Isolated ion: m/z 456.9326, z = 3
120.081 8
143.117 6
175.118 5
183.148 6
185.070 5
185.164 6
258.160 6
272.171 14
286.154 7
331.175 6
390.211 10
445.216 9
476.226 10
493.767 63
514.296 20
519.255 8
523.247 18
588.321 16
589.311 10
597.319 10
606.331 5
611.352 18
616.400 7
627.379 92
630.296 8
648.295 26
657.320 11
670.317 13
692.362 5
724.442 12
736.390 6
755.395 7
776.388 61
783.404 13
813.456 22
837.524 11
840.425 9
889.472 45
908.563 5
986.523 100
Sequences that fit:
1. VLGIPLKEEWGK - 99%
Molecular formula: C65H105N15O17
Monoisotopic mass: 1367.7813 Da
Precursor mass error: -3.9 ppm
Share of listed intensity explained: 48%
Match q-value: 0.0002
From protein: 3-phosphoshikimate 1-carboxyvinyltransferase (PPAR00522_LOCUS12681, A0A7S0YHR7)
Observed mass: 1367.776 Da
Stretches of unproven order: V1-I4, W10-K12
Fragment matches: 390.211 y3 | 519.255 y4 | 648.295 y5 | 776.388 y6 | 889.472 y7 | 986.523 y8 | 493.767 y8 2+ | 185.164 a2 | 597.319 int(PLKEE) | 783.404 int(PLKEEW)

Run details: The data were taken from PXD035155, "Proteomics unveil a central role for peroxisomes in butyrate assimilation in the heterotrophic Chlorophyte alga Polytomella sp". This one is from Polytomella sp. SAG 198.80. Conditions of this sample: strain: SAG 198.80; material: cells; medium: HBP medium with butyrate (1 gC/L); time: exponential growth phase. Proteins were proteolysed with trypsin. The mass spectrometer was Q Exactive HF.